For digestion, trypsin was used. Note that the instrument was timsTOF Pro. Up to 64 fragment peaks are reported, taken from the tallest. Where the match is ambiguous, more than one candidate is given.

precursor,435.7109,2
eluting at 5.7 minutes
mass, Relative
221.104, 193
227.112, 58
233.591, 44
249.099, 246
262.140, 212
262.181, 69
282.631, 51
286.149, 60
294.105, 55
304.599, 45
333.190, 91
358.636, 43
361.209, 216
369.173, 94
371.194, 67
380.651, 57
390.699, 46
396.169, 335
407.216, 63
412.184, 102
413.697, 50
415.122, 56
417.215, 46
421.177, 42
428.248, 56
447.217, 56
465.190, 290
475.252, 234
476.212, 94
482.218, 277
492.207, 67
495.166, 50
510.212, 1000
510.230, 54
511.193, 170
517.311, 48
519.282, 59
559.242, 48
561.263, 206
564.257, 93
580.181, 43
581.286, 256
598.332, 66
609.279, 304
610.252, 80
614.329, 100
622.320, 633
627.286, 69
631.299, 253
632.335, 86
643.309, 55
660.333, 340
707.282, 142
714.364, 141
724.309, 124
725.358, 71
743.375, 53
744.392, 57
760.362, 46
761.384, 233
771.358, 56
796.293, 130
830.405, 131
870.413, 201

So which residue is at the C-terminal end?
K, that is, lysine.

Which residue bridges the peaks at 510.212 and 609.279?
With a residue mass of 99.068, valine (V) matches the gap of 99.067.

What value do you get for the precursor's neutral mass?
869.407 Da, i.e. (m/z − 1.00728) × 2.

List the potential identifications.
[Gln->pyro-Glu]-QHFNVDK (prob. 95%)

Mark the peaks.
a2 221.104 | b2 249.099 | y2 262.140 | y3 361.209 | b3 396.169 | y4 475.252 | internal-FNVD 476.212 | a4 482.218 | b4 510.212 | a5 581.286 | b5 609.279 | y5 622.320 | b6-NH3 707.282 | b6 724.309 | precursor 870.413